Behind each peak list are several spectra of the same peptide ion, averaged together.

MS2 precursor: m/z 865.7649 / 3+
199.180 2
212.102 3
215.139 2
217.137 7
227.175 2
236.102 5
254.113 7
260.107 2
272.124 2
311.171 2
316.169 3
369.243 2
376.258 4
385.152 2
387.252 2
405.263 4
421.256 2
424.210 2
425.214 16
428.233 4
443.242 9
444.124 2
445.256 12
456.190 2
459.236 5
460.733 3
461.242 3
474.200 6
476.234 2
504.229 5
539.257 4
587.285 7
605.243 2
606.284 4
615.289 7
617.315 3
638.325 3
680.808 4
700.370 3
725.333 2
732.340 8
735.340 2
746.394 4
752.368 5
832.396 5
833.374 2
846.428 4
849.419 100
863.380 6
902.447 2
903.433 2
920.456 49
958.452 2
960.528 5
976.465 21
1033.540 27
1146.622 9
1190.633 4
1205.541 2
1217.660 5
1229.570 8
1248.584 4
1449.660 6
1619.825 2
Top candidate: MLAGMIDLMPSSMALLAPNVNSYR (0.98)
Mods: none | Formula: C112H187N29O33S4 | Theoretical neutral mass: 2594.2729 Da | Explained intensity: 75% | Cleavages seen: 14 of 23 | Stretches of unproven order: M1-A3, G4-M5, L8-M9, P10-M13, S22-R24
Fragment ions:
199.180 2 internal LL-CO
212.102 3 internal PN
215.139 2 ?
217.137 7 a2
227.175 2 internal LL
236.102 5 ?
254.113 7 internal PSS-H2O
260.107 2 internal AGM
272.124 2 internal PSS
311.171 2 internal PNV
316.169 3 b3
369.243 2 internal ALLA
376.258 4 ?
385.152 2 ?
387.252 2 ?
405.263 4 ?
421.256 2 ?
424.210 2 ?
425.214 16 y3
428.233 4 ?
443.242 9 ?
444.124 2 ?
445.256 12 ?
456.190 2 ?
459.236 5 ?
460.733 3 y8++
461.242 3 y8++ iso1
474.200 6 internal PSSMA
476.234 2 a5
504.229 5 b5
539.257 4 y4
587.285 7 internal PSSMAL
605.243 2 ?
606.284 4 ?
615.289 7 ?
617.315 3 b6
638.325 3 y5
680.808 4 ?
700.370 3 ?
725.333 2 ?
732.340 8 b7
735.340 2 y6-NH3
746.394 4 ?
752.368 5 y6
832.396 5 y7-NH3
833.374 2 ?
846.428 4 ?
849.419 100 y7
863.380 6 ?
902.447 2 y8-H2O
903.433 2 y8-NH3
920.456 49 y8
958.452 2 b9-H2O
960.528 5 ?
976.465 21 b9
1033.540 27 y9
1146.622 9 y10
1190.633 4 ?
1205.541 2 ?
1217.660 5 y11
1229.570 8 b12-H2O
1248.584 4 ?
1449.660 6 b14
1619.825 2 y15

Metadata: The material is from Escherichia coli. Fragmented using HCD.